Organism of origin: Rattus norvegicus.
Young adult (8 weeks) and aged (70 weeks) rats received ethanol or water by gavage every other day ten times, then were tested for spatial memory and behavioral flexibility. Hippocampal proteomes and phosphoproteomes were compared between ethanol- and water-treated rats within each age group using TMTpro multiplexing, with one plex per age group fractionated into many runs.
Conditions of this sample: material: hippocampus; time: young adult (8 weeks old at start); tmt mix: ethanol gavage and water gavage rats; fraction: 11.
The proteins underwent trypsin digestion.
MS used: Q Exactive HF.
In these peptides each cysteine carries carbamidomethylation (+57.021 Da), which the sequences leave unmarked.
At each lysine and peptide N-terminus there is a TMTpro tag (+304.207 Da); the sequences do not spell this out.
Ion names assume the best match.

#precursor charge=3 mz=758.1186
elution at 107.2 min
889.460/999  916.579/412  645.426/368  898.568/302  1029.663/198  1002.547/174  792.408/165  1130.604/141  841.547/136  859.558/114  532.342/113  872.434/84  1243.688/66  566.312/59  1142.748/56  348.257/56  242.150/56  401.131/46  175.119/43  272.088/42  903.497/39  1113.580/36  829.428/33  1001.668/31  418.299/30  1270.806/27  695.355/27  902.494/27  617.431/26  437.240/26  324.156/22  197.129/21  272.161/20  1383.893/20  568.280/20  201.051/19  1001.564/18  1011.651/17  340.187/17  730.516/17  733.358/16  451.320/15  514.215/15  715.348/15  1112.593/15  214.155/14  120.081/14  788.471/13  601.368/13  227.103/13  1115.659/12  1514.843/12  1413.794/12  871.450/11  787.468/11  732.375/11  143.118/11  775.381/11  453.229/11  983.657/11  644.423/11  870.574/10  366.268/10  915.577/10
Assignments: y1 +R (175.119), y3 +MF (453.229), y4 +L (566.312), y5 +E (695.355), y6 +P (792.408), y7 +P (889.460), y8 +L (1002.547), y9 +Q (1130.604), y10 +L (1243.688), y12 +GL (1413.794), y13 +T (1514.843), b1 +L (418.299), b2 +N (532.342), b3 +L (645.426), b5 +LT (859.558), b6 +G (916.579), b7 +L (1029.663), b8 +L (1142.748), b9 +Q (1270.806), b10 +L (1383.893), y6-NH3 (775.381), y7-H2O (871.450), y7-NH3 (872.434), y9-H2O (1112.593), y9-NH3 (1113.580), b5-H2O (841.547), b6-H2O (898.568), b7-H2O (1011.651), a3 (617.431), a7 (1001.668), int(LQ-CO) (214.155), int(PE) (227.103), int(LQ) (242.150), int(LTG) (272.161), int(PPE) (324.156), int(PEL) (340.187), int(LPPE) (437.240), int(PPELM) (568.280), int(PPELMF) (715.348), F immonium (120.081)
Peptide candidates:
  LNLLTGLLQLPPELMFR - 99%
Backbone bonds with an ion: 15 of 16; Order not fixed by the main ion series: M15-F16